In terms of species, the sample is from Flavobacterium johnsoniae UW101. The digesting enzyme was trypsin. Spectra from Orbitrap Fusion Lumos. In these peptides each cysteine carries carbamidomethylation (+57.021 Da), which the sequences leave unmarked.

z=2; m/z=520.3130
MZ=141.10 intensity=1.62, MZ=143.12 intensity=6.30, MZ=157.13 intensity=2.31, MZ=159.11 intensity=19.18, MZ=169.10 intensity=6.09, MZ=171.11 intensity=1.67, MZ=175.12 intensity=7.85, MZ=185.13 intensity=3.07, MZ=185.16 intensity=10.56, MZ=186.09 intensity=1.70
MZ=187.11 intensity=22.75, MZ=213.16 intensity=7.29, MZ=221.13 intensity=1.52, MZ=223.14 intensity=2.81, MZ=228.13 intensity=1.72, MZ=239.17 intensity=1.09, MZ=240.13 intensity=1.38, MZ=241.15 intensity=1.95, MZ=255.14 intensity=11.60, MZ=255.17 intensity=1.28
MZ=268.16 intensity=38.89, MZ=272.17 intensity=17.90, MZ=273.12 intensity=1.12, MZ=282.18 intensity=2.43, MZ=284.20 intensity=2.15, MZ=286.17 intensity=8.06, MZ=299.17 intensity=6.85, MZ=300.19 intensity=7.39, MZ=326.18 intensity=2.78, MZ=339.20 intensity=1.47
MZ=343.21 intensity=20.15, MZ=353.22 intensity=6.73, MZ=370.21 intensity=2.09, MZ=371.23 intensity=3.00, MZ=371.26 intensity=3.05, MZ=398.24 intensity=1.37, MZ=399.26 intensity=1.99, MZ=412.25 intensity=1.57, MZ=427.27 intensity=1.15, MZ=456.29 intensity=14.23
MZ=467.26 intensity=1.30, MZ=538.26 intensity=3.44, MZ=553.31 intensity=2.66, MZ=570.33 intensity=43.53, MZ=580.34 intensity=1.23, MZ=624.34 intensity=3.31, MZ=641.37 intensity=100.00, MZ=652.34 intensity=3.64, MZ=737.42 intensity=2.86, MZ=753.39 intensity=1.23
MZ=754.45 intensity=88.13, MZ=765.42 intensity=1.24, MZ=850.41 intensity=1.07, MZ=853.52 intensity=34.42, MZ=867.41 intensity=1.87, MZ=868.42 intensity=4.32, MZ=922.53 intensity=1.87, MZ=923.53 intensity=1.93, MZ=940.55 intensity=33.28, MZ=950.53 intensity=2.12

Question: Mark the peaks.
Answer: {"y1 +R": 175.12, "y2 +P": 272.17, "y3 +A": 343.21, "y4 +L": 456.29, "y5 +N": 570.33, "y6 +A": 641.37, "y7 +L": 754.45, "y8 +V": 853.52, "y8 2+": 427.27, "y9 +S": 940.55, "b2 +VS": 187.11, "b3 +V": 286.17, "b4 +L": 399.26, "y2-NH3": 255.14, "y3-NH3": 326.18, "y5-NH3": 553.31, "y6-NH3": 624.34, "y7-NH3": 737.42, "y9-H2O": 922.53, "y9-NH3": 923.53, "b2-H2O": 169.10, "b3-H2O": 268.16, "a2": 159.11, "a4": 371.26, "internal-LA-CO": 157.13, "internal-LA": 185.13, "internal-VL-CO": 185.16, "internal-AN": 186.09, "internal-VL": 213.16, "internal-NL": 228.13, "internal-LAP": 282.18, "internal-VLA": 284.20, "internal-LAN": 299.17, "internal-SVL": 300.19, "internal-ANLA": 370.21, "internal-SVLA": 371.23, "internal-VLAN": 398.24, "internal-LANL": 412.25}

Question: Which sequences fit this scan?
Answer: VSVLANLAPR
Estimated confidence: 0.99

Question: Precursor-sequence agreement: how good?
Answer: Theoretical m/z 520.3166; mass error -6.9 ppm.